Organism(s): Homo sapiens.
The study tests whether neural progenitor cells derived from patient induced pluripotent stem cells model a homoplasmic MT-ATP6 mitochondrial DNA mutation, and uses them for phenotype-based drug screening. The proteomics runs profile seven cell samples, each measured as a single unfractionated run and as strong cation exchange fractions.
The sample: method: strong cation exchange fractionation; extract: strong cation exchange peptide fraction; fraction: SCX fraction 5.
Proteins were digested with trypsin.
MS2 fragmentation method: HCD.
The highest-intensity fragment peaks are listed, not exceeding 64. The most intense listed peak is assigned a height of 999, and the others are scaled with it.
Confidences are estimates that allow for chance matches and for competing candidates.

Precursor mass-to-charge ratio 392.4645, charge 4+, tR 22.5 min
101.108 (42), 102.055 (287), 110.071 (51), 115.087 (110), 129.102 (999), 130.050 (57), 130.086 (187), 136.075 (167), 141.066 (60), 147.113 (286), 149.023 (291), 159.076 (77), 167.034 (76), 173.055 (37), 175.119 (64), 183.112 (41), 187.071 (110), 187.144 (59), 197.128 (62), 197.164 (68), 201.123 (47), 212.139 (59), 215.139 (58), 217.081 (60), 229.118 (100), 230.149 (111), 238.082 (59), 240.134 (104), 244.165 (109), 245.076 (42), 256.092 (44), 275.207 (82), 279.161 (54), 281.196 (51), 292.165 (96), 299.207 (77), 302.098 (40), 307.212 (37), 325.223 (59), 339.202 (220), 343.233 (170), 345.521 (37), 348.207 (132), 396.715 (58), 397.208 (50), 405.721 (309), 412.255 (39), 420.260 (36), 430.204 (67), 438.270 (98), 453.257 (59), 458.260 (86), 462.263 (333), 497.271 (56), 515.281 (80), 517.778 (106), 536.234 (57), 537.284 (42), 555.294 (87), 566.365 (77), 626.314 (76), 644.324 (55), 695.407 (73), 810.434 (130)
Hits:
1) KTLDGELDEKYKK | 0.99
Mods: none
Matched intensity: 78%
Cleavages seen: 11 of 12
Species: Homo sapiens
Neutral mass: 1565.829 Da
Ion assignments:
147.113  y1+
275.207  y2+
438.270  y3+
566.365  y4+
695.407  y5+
348.207  y5++
810.434  y6+
405.721  y6++
462.263  y7++
555.294  y9++
230.149  b2+
343.233  b3+
458.260  b4+
515.281  b5+
644.324  b6+
129.102  y1-H2O+
130.086  y1-NH3+
420.260  y3-H2O+
339.202  y5-H2O++
396.715  y6-H2O++
397.208  y6-NH3++
453.257  y7-H2O++
517.778  y8-H2O++
212.139  b2-H2O+
325.223  b3-H2O+
497.271  b5-H2O+
626.314  b6-H2O+
101.108  a1+
159.076  internal GE-CO
173.055  internal DG
187.071  internal GE
187.144  internal TL-CO
197.128  internal TL-H2O
201.123  internal LD-CO
215.139  internal TL
217.081  internal DE-CO
229.118  internal LD
245.076  internal DE
292.165  internal KY
302.098  internal DGE
536.234  internal DEKY
102.055  imm. E
136.075  imm. Y